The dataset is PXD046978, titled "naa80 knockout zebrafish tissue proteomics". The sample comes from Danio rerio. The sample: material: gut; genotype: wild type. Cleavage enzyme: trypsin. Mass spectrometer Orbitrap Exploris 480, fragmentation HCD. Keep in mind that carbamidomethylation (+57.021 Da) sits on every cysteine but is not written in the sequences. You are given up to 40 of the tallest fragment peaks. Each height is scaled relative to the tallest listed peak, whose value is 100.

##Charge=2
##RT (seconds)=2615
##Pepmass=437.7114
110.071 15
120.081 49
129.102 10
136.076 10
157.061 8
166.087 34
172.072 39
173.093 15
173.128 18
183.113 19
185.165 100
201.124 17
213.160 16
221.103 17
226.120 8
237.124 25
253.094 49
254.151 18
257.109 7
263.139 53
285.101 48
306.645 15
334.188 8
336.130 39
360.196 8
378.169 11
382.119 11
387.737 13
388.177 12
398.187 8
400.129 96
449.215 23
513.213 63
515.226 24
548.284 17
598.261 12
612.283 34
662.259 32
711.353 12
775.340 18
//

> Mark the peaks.
y1 166.09; y2 263.14; y3 378.17; y4 515.23; y5 662.26; y6 775.34; y6^2 388.18; b2 213.16; b3 360.20; b5 612.28; b5^2 306.65; y5-CH4SO 598.26; b5-CH4SO 548.28; a2 185.17; internal HD 253.09; internal M(ox)H-CO 257.11; internal M(ox)H 285.10; internal IM(ox)H 398.19; internal M(ox)HD 400.13; internal IM(ox)HD 513.21; immonium H 110.07; immonium F 120.08

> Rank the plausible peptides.
VIM(ox)HDPF, probability 99%